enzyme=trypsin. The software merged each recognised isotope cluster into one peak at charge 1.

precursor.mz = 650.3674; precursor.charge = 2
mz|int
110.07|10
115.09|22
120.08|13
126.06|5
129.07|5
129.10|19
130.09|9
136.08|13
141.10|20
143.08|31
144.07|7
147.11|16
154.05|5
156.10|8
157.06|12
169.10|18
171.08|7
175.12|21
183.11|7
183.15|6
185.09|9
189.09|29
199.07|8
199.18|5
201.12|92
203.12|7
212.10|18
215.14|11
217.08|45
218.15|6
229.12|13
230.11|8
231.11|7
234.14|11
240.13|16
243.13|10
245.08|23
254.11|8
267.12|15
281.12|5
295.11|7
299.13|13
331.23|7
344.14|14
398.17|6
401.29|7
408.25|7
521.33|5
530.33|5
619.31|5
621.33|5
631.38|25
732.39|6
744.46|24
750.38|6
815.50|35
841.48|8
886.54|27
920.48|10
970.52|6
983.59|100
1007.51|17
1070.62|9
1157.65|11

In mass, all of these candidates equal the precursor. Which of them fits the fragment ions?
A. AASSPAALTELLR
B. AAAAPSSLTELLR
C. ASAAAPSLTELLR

Option A: AASSPAALTELLR. Matched b and y ions stand at 13 for A, 7 for B and 7 for C.

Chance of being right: 99%
Peak identities: 175.12 [y1] | 401.29 [y3] | 530.33 [y4] | 631.38 [y5] | 744.46 [y6] | 815.50 [y7] | 408.25 [y7^2+] | 886.54 [y8] | 983.59 [y9] | 1070.62 [y10] | 1157.65 [y11] | 143.08 [b2] | 230.11 [b3] | 212.10 [b3-H2O] | 299.13 [b4-H2O] | 115.09 [a2] | 240.13 [internal PAA]